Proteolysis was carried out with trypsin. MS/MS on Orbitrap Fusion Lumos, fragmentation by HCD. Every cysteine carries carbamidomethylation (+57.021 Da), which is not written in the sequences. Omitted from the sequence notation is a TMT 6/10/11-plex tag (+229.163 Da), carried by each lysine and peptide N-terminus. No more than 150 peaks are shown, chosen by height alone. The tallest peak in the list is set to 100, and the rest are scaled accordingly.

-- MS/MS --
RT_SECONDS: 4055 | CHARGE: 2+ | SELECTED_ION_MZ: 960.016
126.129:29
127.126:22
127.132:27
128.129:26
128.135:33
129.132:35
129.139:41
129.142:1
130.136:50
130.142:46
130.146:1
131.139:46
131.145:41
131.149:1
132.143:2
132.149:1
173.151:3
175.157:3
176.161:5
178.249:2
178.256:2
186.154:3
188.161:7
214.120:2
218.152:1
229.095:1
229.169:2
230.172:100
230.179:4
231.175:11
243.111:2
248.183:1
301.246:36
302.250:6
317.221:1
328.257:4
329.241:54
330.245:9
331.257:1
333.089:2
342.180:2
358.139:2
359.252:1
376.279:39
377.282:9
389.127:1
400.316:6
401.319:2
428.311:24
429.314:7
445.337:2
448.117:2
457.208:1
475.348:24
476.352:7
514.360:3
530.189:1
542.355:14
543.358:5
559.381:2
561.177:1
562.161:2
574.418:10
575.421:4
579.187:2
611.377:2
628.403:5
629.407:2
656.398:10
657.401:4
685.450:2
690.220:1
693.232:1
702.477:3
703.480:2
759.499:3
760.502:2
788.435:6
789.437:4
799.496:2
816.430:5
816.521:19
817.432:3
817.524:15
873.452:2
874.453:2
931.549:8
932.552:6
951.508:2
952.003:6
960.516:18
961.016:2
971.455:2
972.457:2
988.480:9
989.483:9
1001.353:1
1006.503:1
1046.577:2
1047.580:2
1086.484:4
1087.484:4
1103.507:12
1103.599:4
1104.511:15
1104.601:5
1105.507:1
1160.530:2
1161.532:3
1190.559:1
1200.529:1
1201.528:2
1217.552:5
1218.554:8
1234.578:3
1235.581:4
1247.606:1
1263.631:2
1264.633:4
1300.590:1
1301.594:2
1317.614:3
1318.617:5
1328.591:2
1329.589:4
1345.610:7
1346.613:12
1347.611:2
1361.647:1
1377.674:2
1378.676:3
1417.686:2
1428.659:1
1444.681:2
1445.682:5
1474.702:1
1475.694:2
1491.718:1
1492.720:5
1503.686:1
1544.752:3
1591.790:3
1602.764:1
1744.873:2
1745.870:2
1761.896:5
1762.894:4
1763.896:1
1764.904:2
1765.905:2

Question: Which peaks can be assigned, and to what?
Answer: 376.279 y1, 475.348 y2, 574.418 y3, 702.477 y4, 759.499 y5, 816.521 y6, 931.549 y7, 1046.577 y8, 1103.599 y9, 1263.631 y10, 1377.674 y11, 1491.718 y12, 329.241 b1, 428.311 b2, 542.355 b3, 656.398 b4, 816.430 b5, 873.452 b6, 988.480 b7, 1103.507 b8, 1160.530 b9, 1217.552 b10, 1345.610 b11, 1444.681 b12, 359.252 y1-NH3, 685.450 y4-NH3, 799.496 y6-NH3, 1474.702 y12-NH3, 971.455 b7-NH3, 1086.484 b8-NH3, 1200.529 b10-NH3, 1328.591 b11-NH3, 301.246 a1, 400.316 a2, 514.360 a3, 628.403 a4, 788.435 a5, 1317.614 a11, 951.508 prec-NH3++, 214.120 internal VN, 229.095 internal NN, 243.111 internal GGQ, 333.089 internal CGD, 342.180 internal GGQV, 358.139 internal DGGQ, 389.127 internal NNC, 448.117 internal CGDD, 230.172 intact tag, 126.129 reporter, 127.126 reporter, 127.132 reporter, 128.129 reporter, 128.135 reporter, 129.132 reporter, 129.139 reporter, 129.142 reporter, 130.136 reporter, 130.142 reporter, 130.146 reporter, 131.139 reporter, 131.145 reporter, 131.149 reporter, 132.143 reporter isotope, 132.149 reporter isotope, 231.175 intact tag isotope, 302.250 a1 isotope, 330.245 b1 isotope, 377.282 y1 isotope, 401.319 a2 isotope, 429.314 b2 isotope, 476.352 y2 isotope, 543.358 b3 isotope, 575.421 y3 isotope, 629.407 a4 isotope, 657.401 b4 isotope, 703.480 y4 isotope, 760.502 y5 isotope, 789.437 a5 isotope, 817.432 b5 isotope, 817.524 y6 isotope, 874.453 b6 isotope, 932.552 y7 isotope, 972.457 b7-NH3 isotope, 989.483 b7 isotope, 1087.484 b8-NH3 isotope, 1104.511 b8 isotope, 1104.601 y9 isotope, 1105.507 b8 2nd isotope, 1161.532 b9 isotope, 1201.528 b10-NH3 isotope, 1218.554 b10 isotope, 1475.694 y12-NH3 isotope

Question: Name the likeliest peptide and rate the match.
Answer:
* VVNNCGDDGGQVVK [0.99]

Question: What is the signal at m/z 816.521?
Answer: mz=816.521; ion=y6; description=the last 6 residues (GGQVVK), charge 1+

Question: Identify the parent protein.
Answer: Histidine triad (HIT) protein (Dhaf_4293, B8FUM8), residues 84 to 97.

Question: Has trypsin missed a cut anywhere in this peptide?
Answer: Count: 0.

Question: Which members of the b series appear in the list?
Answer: b1, b2, b3, b4, b5, b6, b7, b8, b9, b10, b11 and b12.